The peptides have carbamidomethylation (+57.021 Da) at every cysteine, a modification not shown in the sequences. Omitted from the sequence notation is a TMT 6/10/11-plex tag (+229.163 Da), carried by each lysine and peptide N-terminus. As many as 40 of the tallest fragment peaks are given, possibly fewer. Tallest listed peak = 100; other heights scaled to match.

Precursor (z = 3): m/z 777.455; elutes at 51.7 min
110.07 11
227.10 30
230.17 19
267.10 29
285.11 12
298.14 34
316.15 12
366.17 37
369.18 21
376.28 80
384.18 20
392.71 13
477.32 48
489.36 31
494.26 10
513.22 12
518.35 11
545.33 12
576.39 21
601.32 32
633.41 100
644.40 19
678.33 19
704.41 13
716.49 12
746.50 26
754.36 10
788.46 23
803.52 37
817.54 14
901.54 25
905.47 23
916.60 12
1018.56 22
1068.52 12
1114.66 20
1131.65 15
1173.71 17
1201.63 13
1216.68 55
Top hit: MALVSGISLDPEAAIGVTK, 99%
Chemical formula: C98[13C]8H182N22[15N]2O31S; Calculated mass: 2329.3333 Da; Intensity explained: 57%; Bond coverage: 11 of 18; Protein match: Syntaxin 16 (Stx16, D3Z9R7); Protein's organism: Rattus norvegicus; Stretches of unproven order: M1-L3, S5-G6, S8-D10, P11-A13
Assignments:
110.07 11 ?
227.10 30 internal PE
230.17 19 intact tag
267.10 29 ?
285.11 12 ?
298.14 34 internal PEA
316.15 12 internal SLD
366.17 37 ?
369.18 21 internal PEAA
376.28 80 y1
384.18 20 ?
392.71 13 ?
477.32 48 y2
489.36 31 ?
494.26 10 ?
513.22 12 ?
518.35 11 ?
545.33 12 b3
576.39 21 y3
601.32 32 ?
633.41 100 y4
644.40 19 b4
678.33 19 ?
704.41 13 ?
716.49 12 ?
746.50 26 y5
754.36 10 ?
788.46 23 b6
803.52 37 ?
817.54 14 y6
901.54 25 b7
905.47 23 ?
916.60 12 ?
1018.56 22 ?
1068.52 12 ?
1114.66 20 y9
1131.65 15 ?
1173.71 17 ?
1201.63 13 ?
1216.68 55 b10

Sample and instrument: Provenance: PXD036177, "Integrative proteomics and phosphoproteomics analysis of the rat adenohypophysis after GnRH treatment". The sample is from Rattus norvegicus. Sample conditions: material: adenohypophysis; multiplexed conditions: negative control and GnRH (gonadorelin) treated. Enzymatic digestion was performed using trypsin. Instrument: Q Exactive HF; fragmentation: HCD.